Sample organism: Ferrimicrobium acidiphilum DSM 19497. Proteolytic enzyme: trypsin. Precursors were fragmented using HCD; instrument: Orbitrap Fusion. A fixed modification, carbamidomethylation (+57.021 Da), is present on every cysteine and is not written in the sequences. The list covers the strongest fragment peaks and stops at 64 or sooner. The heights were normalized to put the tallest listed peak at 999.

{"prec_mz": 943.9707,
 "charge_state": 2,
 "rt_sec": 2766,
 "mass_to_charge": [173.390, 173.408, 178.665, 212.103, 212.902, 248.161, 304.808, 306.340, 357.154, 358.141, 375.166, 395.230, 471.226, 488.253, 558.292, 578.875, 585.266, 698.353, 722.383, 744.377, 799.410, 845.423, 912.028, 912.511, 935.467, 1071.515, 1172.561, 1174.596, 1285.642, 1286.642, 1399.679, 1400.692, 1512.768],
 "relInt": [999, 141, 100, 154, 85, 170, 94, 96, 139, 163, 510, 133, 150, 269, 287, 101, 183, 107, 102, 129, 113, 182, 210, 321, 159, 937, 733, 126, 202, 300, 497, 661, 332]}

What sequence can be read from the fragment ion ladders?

At charge 2+, a precursor m/z of 943.9707 gives a neutral mass of 1885.927 Da.

Stepping through the y ions from the C-terminus, beginning from water plus a proton (19.018):
y2 248.161: +229.143 = tentatively K + T, order unknown
y3 395.230: +147.069 = F
y4 558.292: +163.062 = Y
y5 744.377: +186.085 = W
y6 845.423: +101.046 = T
y8 1071.515: +226.092 = tentatively E + P, order unknown
y9 1172.561: +101.046 = T
y10 1285.642: +113.081 = L/I
y11 1399.679: +114.037 = N
y12 1512.768: +113.089 = L/I
Remaining mass between the last y ion and MH+: 374.17 = an unread stretch

b ions read from the N-terminal end; the starting point is a proton (1.007):
b2 212.103: +211.096 = tentatively N + P, order unknown
b3 375.166: +163.063 = Y
b4 488.253: +113.087 = L/I

From these steps alone: [211.096 Da]YLNLT[226.092 Da]TWYF[229.143 Da]. Mass does not tell L from I, so L stands for either.

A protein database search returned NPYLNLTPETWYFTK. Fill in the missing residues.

- NP: calculated 211.096, observed 211.096
- PE: calculated 226.095, observed 226.092
- TK: calculated 229.143, observed 229.143
Peptide mass: 1885.925 Da (calculated).

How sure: firm
Fragment ions: 212.103 is b2, 248.161 is y2, 357.154 is b3-H2O, 358.141 is b3-NH3, 375.166 is b3, 395.230 is y3, 471.226 is b4-NH3, 488.253 is b4, 558.292 is y4, 585.266 is b5-NH3, 698.353 is b6-NH3, 744.377 is y5, 845.423 is y6, 935.467 is precursor-NH3++, 1071.515 is y8, 1172.561 is y9, 1285.642 is y10, 1286.642 is y10 M+1, 1399.679 is y11, 1400.692 is y11 M+1, 1512.768 is y12